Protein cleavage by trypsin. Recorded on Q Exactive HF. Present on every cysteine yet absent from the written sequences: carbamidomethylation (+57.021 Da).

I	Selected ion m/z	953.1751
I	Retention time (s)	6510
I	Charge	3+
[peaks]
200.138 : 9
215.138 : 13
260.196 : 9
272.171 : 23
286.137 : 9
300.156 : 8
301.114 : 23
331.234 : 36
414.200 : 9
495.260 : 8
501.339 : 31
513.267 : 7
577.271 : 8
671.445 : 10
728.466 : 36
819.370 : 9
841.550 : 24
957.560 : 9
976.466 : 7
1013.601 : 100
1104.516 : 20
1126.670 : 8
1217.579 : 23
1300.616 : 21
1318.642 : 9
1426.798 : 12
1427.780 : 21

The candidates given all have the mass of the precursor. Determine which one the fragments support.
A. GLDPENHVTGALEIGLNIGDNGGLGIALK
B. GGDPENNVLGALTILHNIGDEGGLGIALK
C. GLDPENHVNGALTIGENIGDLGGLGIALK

C = GLDPENHVNGALTIGENIGDLGGLGIALK. Looking at matched b and y ions, we get 6 for A, 5 for B and 14 for C.

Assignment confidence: secure, 99%
Peak labels: 260.196 is y2 +LK; 331.234 is y3 +A; 501.339 is y5 +GI; 671.445 is y7 +GL; 728.466 is y8 +G; 841.550 is y9 +L; 1013.601 is y11 +GD; 1126.670 is y12 +I; 1426.798 is y15 +GEN; 286.137 is b3 +GLD; 976.466 is b9; 1104.516 is b11 +GA; 1217.579 is b12 +L; 1318.642 is b13 +T; 1300.616 is b13-H2O; 215.138 is int LT; 300.156 is int IGE; 301.114 is int GEN; 414.200 is int IGEN; 577.271 is int PENHV